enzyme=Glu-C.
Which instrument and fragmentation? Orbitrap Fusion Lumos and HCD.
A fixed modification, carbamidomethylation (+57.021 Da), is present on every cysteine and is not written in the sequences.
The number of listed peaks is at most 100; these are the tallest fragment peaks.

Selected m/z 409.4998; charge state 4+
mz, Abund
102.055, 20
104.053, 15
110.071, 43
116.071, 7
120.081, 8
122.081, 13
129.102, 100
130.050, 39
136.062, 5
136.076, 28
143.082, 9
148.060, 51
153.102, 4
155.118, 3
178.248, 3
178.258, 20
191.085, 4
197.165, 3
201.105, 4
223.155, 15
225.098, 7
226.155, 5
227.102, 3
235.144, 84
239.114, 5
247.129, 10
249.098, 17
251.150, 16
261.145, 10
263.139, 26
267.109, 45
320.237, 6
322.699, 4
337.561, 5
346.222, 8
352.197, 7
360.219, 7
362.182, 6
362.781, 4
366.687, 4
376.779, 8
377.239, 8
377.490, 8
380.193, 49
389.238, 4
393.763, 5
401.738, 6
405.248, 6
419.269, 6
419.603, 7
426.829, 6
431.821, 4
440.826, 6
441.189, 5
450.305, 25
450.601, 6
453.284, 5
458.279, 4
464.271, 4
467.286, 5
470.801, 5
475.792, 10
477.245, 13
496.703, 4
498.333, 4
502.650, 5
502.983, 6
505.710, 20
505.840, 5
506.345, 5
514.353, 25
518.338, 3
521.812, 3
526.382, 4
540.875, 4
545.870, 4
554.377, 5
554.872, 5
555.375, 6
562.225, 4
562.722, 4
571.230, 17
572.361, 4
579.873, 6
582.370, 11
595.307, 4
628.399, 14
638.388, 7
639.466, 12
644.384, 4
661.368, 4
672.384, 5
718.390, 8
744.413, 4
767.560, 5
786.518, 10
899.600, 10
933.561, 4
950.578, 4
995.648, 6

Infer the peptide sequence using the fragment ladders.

Precursor record: m/z 409.4998 | charge 4+ | neutral mass 1633.970 Da.

Reading the y ions from the C-terminus, with water plus a proton (19.018) as the start:
y1 148.060: +129.042 = E
y2 261.145: +113.085 = L/I
y3 389.238: +128.093 = K
y? 786.518: +397.280 = a gap, left open
y? 899.600: +113.082 = L/I
Step from the last y ion to MH+: 735.38 = a gap, left open

The b series is read from the N-terminus and starts from a proton (1.007):
b1 130.050: +129.043 = perhaps E
b2 267.109: +137.059 = H
b3 380.193: +113.084 = L/I
b4 477.245: +97.052 = P

Joining the ladders at b 477.245 and y 899.600: 259.14 = a gap that fits K + M (order open)

Reading, N- to C-terminus: [gap 129.043]HLP[gap 259.14]L[gap 397.280]KLE (unresolved stretches are given as masses). Each L may be isoleucine.

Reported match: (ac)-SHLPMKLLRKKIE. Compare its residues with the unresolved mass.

(ac)-S accounts for the 129.043 gap (calc. 129.043).
MK accounts for the 259.14 gap (calc. 259.135).
LRK accounts for the 397.280 gap (calc. 397.280).
Whole peptide: calculated 1633.970 Da, measured 1633.970.

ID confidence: almost certain
Annotation: 148.06 -> y1; 380.19 -> b3; 267.11 -> b2; 110.07 -> imm H; 130.05 -> b1; 450.31 -> y7++; 514.35 -> y8++; 102.06 -> a1; 249.10 -> b2-H2O; 104.05 -> imm M; 628.40 -> y10++; 477.25 -> b4; 261.15 -> y2; 786.52 -> y6; 899.60 -> y7; 377.24 -> y12++++; 377.49 -> y12++++ M+1; 352.20 -> a3; 419.60 -> y10+++ M+1; 405.25 -> precursor-NH3++++; 419.27 -> y10+++; 579.87 -> y9++; 502.98 -> y12+++ M+1; 362.18 -> b3-H2O; 502.65 -> y12+++; 506.35 -> y8-NH3++ M+1; 239.11 -> a2; 505.84 -> y8-NH3++; 393.76 -> y6++; 389.24 -> y3; 526.38 -> internal LRKK